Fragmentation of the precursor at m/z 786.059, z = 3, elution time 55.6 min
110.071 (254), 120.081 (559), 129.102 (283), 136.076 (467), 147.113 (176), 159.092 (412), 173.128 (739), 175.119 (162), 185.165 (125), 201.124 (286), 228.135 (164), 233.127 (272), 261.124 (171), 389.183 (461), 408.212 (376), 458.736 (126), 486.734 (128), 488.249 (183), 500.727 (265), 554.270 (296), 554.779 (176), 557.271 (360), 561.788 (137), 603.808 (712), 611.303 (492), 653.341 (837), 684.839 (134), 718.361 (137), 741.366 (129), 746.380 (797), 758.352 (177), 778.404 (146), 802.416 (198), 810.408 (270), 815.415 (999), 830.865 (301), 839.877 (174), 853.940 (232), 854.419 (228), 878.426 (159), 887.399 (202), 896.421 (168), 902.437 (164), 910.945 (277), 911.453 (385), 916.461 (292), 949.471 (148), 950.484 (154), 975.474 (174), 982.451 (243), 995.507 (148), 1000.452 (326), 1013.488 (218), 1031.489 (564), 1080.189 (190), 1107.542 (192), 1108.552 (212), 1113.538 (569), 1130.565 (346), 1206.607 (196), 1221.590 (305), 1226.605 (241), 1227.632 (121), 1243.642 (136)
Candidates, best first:
1) SSQHSLC[Carbamidomethyl]SLLIVDTPGFQNPR | probable
Formula: C101H162N30O33S
Calculated monoisotopic mass: 2355.1641 Da
Intensity explained: 34%
Measured neutral mass: 2355.155 Da
Assignments: y1 at 175.119, y6 at 718.361, y7 at 815.415, y7++ at 408.212, y8 at 916.461, y8++ at 458.736, y9 at 1031.489, y10 at 1130.565, y11 at 1243.642, b9 at 1000.452, b9++ at 500.727, b10 at 1113.538, b10++ at 557.271, b11 at 1226.605, y9-H2O at 1013.488, y17-NH3++ at 950.484, b9-H2O at 982.451, H immonium at 110.071, F immonium at 120.081

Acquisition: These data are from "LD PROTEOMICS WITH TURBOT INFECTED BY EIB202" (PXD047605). Source organism: Scophthalmus maximus. Sample conditions: material: liver lipid droplets; time: 48 hours post-injection; treatment: PBS injection (control). For digestion, trypsin was used. Instrument used: Q Exactive HF. Fragmentation used: HCD.